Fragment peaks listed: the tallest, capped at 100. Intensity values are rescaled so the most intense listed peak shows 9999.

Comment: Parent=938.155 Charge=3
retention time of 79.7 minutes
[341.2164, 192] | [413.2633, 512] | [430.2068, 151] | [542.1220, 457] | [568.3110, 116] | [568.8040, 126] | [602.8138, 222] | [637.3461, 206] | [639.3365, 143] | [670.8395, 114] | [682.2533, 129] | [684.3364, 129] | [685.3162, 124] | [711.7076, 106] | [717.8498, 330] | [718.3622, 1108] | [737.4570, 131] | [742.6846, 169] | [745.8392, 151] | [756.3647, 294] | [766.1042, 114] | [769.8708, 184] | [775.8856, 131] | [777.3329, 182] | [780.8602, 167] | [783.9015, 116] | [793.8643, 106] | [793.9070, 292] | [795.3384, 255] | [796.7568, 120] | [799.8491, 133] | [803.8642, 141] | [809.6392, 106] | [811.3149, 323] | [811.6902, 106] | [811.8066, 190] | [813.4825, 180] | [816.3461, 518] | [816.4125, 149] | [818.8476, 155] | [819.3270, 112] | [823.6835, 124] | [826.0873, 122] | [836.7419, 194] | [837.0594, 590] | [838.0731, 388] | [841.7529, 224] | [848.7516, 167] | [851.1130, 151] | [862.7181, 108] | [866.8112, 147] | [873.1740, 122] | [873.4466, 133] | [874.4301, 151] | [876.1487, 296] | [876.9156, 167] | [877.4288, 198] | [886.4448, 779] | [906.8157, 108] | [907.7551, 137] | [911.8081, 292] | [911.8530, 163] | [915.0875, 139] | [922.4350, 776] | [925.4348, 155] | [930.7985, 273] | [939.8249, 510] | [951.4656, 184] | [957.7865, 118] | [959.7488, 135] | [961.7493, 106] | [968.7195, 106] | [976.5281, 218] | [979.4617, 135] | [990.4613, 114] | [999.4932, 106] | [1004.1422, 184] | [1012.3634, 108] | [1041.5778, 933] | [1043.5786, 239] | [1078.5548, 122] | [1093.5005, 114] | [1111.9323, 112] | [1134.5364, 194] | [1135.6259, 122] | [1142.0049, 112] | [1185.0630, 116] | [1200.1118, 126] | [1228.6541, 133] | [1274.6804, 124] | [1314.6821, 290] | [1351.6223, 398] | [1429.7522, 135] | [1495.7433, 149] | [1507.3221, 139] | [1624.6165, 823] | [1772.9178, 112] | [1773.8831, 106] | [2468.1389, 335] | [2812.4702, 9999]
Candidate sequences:
#1 IDHISTGGGALISYLSGEPMPVLESLR: 60%
#2 another sequence or form: 40%
Neutral mass: 2811.443 Da
Assignments:
b12^2	568.31
b13-H2O^2	602.81
y7	813.48
b18-H2O^2	877.43
b18^2	886.44
y9	1041.58
b12	1135.63
y12	1314.68
y16-H2O	1772.92
y16-NH3	1773.88
parent	2812.47

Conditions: Organism(s): Cuniculiplasma divulgatum. Conditions of this sample: strain: S5 (JCM 30642T); material: cells; medium: modified DSMZ medium 88. For digestion, trypsin was used.